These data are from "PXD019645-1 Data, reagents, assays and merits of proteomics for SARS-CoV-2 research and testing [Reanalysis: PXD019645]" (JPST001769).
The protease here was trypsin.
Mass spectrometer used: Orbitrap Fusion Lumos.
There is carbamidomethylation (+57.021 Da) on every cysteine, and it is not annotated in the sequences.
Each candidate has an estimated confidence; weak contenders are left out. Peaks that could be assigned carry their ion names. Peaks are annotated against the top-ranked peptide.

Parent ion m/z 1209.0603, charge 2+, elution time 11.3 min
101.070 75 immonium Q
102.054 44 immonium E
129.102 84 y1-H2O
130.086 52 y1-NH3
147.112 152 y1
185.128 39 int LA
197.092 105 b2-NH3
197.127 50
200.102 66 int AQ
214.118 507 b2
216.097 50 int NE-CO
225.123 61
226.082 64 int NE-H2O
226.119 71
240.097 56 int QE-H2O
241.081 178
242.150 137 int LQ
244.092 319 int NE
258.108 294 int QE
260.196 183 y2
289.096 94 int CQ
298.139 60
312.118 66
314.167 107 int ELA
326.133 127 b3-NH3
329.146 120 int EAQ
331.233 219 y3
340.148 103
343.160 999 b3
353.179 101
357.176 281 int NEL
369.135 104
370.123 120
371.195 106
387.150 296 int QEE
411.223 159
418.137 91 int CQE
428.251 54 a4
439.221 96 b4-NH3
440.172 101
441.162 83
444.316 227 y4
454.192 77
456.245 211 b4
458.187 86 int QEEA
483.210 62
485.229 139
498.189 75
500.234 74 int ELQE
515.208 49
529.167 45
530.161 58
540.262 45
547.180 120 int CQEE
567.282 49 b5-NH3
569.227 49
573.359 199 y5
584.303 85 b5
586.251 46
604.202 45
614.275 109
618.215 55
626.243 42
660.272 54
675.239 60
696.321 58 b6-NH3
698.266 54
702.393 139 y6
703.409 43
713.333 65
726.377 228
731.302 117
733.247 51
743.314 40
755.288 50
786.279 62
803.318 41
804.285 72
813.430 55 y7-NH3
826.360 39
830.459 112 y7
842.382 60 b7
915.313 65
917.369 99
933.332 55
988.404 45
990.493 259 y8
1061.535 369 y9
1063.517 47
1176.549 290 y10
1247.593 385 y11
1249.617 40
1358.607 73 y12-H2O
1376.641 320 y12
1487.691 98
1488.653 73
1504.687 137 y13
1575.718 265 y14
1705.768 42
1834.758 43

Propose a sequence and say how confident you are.
VNELQEEAQEADACQEELALK
Certainty: confident
Alternatives: none in contention

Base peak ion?
m/z 343.160 corresponds to b3, i.e. the first 3 residues (VNE), charge 1+.

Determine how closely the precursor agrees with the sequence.
From the calculated m/z, 1209.0605, an error of -0.1 ppm follows.